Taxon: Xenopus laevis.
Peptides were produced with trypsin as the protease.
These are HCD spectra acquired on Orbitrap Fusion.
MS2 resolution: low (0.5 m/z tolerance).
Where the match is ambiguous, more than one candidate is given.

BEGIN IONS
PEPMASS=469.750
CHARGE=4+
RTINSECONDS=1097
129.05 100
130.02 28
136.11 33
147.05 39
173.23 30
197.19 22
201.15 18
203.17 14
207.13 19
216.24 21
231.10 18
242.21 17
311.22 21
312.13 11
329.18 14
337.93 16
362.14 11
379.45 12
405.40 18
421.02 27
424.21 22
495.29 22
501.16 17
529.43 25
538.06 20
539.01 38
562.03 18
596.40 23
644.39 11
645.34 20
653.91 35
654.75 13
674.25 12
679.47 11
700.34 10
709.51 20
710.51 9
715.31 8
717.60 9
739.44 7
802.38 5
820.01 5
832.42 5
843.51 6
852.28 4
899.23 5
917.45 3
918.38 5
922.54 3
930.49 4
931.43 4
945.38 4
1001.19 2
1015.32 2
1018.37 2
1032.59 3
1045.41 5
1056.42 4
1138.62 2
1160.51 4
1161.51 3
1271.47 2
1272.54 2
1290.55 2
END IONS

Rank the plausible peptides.
- QLSLQDDSSRLDGVSKK - 0.99

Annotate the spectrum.
129.05 [y1-H2O], 147.05 [y1], 539.01 [y10++], 653.91 [y12++], 596.40 [y11++], 424.21 [b4-H2O], 495.29 [y9++], 311.22 [b3-H2O], 231.10 [y4++], 242.21 [b2], 329.18 [b3], 362.14 [y3]

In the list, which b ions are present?
b2 and b3.

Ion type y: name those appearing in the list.
y1, y3, y4, y9, y10, y11 and y12.